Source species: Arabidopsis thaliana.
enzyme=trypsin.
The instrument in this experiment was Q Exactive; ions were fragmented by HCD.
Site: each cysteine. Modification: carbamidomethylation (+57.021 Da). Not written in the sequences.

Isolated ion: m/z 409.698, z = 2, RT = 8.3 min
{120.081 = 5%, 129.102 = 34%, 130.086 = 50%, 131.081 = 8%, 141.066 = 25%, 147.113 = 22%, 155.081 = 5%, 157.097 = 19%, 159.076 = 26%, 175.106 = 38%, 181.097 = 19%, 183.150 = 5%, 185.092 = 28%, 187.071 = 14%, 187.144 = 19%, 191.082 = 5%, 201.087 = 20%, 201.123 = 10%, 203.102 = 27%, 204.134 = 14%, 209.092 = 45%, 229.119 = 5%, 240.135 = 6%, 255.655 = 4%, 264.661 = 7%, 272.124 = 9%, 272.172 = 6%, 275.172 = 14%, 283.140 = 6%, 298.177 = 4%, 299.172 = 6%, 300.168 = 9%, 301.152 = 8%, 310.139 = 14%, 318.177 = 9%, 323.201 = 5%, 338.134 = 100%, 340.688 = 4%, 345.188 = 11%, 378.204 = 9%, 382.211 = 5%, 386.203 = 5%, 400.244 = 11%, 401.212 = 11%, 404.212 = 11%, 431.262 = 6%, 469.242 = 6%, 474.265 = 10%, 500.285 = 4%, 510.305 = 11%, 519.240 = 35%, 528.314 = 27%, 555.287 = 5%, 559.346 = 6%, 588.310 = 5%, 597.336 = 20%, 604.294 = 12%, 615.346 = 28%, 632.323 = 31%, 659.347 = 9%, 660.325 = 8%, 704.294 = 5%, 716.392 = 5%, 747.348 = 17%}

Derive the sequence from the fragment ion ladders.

Neutral precursor mass: 817.381 Da, from m/z 409.698 at charge 2+.

Starting from water plus a proton (19.018), the y series reads from the C-terminus:
y1 147.113: +128.095 = K
y2 204.134: +57.021 = G
y3 275.172: +71.038 = A
y4 404.212: +129.040 = E
y5 519.240: +115.028 = D
y6 632.323: +113.083 = L/I
y7 747.348: +115.025 = D
MH+ - last y ion: 71.04 = A

The peptide ADIDEAGK is the match, with a theoretical mass of 817.382 Da. The masses do not tell L from I, so that choice is not read from the ladders.

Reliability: 0.99
Fragment matches:
y1-H2O: 129.102
y1-NH3: 130.086
y1: 147.113
a2: 159.076
b2: 187.071
y2: 204.134
y3: 275.172
y4-H2O: 386.203
y4: 404.212
y5: 519.240
y6: 632.323
y7: 747.348